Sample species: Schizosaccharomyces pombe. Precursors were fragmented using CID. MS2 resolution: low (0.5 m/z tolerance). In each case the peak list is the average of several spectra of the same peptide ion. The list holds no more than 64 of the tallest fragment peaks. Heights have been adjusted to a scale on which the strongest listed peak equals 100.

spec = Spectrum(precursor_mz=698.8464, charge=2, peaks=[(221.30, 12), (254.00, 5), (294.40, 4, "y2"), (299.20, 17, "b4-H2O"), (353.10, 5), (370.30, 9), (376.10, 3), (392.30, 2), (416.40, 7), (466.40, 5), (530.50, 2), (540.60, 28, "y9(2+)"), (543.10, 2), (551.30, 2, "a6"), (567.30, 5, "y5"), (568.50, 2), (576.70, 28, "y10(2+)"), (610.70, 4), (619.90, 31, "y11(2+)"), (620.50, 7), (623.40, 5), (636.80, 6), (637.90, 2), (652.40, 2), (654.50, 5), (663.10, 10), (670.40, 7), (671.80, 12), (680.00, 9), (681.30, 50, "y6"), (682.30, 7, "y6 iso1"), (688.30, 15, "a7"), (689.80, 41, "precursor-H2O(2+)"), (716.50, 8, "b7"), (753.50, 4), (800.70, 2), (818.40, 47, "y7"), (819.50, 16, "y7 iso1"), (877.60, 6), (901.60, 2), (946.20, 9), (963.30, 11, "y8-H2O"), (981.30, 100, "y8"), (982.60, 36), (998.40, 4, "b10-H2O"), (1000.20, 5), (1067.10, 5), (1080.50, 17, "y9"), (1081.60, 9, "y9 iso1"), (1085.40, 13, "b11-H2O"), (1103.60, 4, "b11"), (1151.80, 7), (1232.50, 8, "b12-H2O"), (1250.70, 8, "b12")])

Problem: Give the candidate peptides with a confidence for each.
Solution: {"SASAVYHNVSSFK": "very strong, 99%"}